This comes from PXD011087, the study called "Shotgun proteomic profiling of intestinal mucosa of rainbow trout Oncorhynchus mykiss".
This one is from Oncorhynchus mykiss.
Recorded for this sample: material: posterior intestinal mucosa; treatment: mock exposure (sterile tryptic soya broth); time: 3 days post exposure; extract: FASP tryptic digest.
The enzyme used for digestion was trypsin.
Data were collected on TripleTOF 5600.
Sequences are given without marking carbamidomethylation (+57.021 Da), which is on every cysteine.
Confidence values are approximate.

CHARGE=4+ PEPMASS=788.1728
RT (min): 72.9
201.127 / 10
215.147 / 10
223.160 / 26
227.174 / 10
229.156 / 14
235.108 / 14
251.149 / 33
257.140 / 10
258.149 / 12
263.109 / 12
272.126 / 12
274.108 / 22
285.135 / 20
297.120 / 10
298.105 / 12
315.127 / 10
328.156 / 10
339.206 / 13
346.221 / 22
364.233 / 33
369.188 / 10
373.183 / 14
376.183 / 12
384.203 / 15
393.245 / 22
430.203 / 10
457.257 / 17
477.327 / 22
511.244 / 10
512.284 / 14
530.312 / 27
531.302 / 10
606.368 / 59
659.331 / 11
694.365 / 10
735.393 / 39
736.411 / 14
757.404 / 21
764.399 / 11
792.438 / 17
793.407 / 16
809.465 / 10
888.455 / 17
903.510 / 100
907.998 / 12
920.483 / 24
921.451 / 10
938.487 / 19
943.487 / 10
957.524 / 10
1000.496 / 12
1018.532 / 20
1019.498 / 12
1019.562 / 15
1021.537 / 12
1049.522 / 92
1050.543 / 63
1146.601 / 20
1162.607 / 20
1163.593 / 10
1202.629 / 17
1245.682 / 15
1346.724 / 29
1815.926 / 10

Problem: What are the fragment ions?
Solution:
393.245,y3+ +FVK
530.312,y4+ +H
903.510,y7+ +PYL
1018.532,y8+ +D
1146.601,y9+ +Q
1245.682,y10+ +V
1346.724,y11+ +T
251.149,b2+ +HI
364.233,b3+ +I
477.327,b4+ +L
606.368,b5+ +E
735.393,b6+ +E
792.438,b7+ +G
920.483,b8+ +Q
1049.522,b9+ +E
1162.607,b10+ +I
229.156,y2-NH3+
257.140,y4-NH3++
346.221,b3-H2O+
1163.593,b22-H2O++
1021.537,a9+
227.174,internal II
272.126,internal GDV
285.135,internal HF
297.120,internal EGQ-H2O
315.127,internal EGQ
384.203,internal HFV
757.404,internal PYLHFV

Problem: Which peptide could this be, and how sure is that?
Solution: HIILEEGQEILTGDVGVTVQDPYLHFVK
ID confidence: confident

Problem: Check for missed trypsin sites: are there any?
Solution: Missed sites: 0.

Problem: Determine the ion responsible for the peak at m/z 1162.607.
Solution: Ion: b10+. m/z: 1162.607. Corresponds to the first 10 residues (HIILEEGQEI), charge 1+.